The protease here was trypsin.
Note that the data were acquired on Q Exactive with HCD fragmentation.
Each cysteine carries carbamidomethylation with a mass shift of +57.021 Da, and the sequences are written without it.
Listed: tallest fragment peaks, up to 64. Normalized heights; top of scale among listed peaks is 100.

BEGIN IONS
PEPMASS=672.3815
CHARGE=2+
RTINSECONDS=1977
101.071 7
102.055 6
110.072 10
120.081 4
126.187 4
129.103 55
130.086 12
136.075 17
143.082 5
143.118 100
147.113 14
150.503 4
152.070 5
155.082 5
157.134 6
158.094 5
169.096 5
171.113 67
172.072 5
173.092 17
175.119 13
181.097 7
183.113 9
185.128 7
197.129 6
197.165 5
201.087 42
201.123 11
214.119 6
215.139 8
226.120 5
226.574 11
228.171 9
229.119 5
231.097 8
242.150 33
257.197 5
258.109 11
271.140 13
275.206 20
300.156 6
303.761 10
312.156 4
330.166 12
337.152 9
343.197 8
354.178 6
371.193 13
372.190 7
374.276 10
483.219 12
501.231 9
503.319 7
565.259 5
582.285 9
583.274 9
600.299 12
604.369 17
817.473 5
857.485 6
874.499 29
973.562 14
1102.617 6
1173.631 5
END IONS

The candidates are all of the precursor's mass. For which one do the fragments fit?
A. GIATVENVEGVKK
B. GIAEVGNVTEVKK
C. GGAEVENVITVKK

The answer is B. Matches (b and y ions) = 8 for A, 12 for B and 3 for C.

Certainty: very strong
Ion assignments: a(2)+ 143.118, b(2)+ 171.113, y(1)-H2O+ 129.103, AE internal 201.087, b(3)+ 242.150, y(8)+ 874.499, y(2)+ 275.206, AE-CO internal 173.092, y(5)+ 604.369, y(1)+ 147.113, y(9)+ 973.562, VGN internal 271.140, b(4)+ 371.193, VTE internal 330.166, y(1)-NH3+ 130.086, VT internal 201.123, y(3)+ 374.276, VK internal 228.171, VT-H2O internal 183.113, a(4)+ 343.197, TE internal 231.097, GNVT internal 372.190, y(4)+ 503.319, IA internal 185.128, NV internal 214.119, AEV internal 300.156, immonium E 102.055, y(10)+ 1102.617, IA-CO internal 157.134, y(7)+ 817.473, y(2)-H2O+ 257.197, GN internal 172.072, EV internal 229.119, VTE-H2O internal 312.156